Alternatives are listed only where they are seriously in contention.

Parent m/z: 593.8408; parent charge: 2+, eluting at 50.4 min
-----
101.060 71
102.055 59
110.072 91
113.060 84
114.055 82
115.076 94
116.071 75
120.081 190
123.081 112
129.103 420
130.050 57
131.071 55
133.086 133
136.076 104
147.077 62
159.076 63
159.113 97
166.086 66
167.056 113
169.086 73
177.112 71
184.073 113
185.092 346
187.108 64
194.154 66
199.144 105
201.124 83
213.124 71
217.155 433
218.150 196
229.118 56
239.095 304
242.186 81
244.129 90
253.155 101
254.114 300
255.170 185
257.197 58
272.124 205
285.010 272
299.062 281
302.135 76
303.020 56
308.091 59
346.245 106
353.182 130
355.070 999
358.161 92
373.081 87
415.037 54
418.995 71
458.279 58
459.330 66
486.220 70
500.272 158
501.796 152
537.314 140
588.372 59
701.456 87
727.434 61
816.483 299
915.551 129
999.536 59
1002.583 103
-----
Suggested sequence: [Acetyl]-AASVDLELKKA
Confidence: 0.99
Modifications: acetylation on the N-terminus | Calculated monoisotopic mass: 1185.6605 Da | Precursor mass error: +5.5 ppm | Explained intensity: 33% | Bonds covered: 9 of 10 | Protein's organism: Mus musculus | Observed mass: 1185.667 Da | Order not fixed by the main ion series: K10-A11
Identified fragments: immonium E 102.055; b_1 114.055; b_2 185.092; y_2-NH3 201.124; y_2 218.150; a_3 244.129; b_3-H2O 254.114; b_3 272.124; SVD internal 302.135; y_3 346.245; b_4-H2O 353.182; DLE internal 358.161; y_8²⁺ 458.279; y_4 459.330; b_5 486.220; y_9²⁺ 501.796; y_10²⁺ 537.314; y_5 588.372; y_6 701.456; y_7 816.483; y_8 915.551; y_9 1002.583

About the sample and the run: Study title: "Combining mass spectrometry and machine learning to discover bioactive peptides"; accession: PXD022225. The sample derives from Mus musculus. Conditions of this sample: material: brain; strain: C57BL/KS; genotype: Lepr db/+; health: lean control; time: age 15 weeks. These peptides were analyzed without prior protease digestion. Fragmented using HCD.